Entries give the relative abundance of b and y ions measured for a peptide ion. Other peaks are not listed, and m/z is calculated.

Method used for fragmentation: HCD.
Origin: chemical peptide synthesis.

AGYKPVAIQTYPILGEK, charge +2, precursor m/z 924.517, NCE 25
147.11   4 y1
276.16   3 y2
292.13   16 b3
333.18   18 y3
420.22   29 b4
446.26   16 y4
515.29   1 b10^2
517.28   5 b5
559.34   1 y5
616.35   16 b6
645.35   2 b12^2
656.40   36 y6
687.38   16 b7
714.91   16 y13^2
778.96   22 y14^2
800.47   20 b8
819.46   9 y7
851.46   1 b16^2
860.49   6 y15^2
889.00   2 y16^2
920.51   14 y8
928.53   7 b9
1029.57   4 b10
1048.57   19 y9
1161.65   16 y10
1192.64   13 b11
1232.69   17 y11
1331.76   4 y12
1402.77   5 b13
1428.81   100 y13
1515.86   4 b14
1701.92   1 b16

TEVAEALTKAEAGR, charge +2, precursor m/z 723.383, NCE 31
175.12   9 y1
231.10   100 b2
232.14   5 y2
303.18   18 y3
330.17   40 b3
366.70   2 y7^2
401.20   14 b4
423.25   2 y8^2
432.22   9 y4
458.76   12 y9^2
503.26   30 y5
523.29   10 y10^2
530.25   7 b5
558.80   26 y11^2
601.28   13 b6
608.34   40 y12^2
631.35   26 y6
672.86   5 y13^2
714.37   18 b7
732.40   60 y7
815.41   2 b8
845.48   46 y8
916.52   53 y9
1014.55   2 b10
1045.56   39 y10
1116.60   48 y11
1143.59   3 b11
1215.67   18 y12

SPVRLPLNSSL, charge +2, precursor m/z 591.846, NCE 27
132.10   29 y1
185.09   10 b2
219.13   71 y2
284.16   6 b3
306.17   24 y3
325.70   7 b6^2
382.24   10 b7^2
420.21   12 y4
439.27   62 b8^2
440.26   35 b4
482.78   80 b9^2
526.30   37 b10^2
533.29   3 y5
548.33   10 y10^2
553.35   75 b5
630.35   44 y6
650.40   4 b6
743.43   15 y7
763.48   80 b7
877.53   100 b8
899.53   17 y8
964.56   78 b9
998.60   11 y9
1051.59   29 b10

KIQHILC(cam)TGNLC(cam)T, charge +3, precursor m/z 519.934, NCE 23
120.07   39 y1
280.10   25 y2
310.70   2 b5^2
367.24   8 b6^2
370.24   3 b3
447.25   5 b7^2
497.78   3 b8^2
507.30   3 b4
526.29   6 b9^2
583.31   100 b10^2
620.39   3 b5
639.85   99 b11^2
719.87   35 b12^2
733.47   2 b6
893.50   2 b7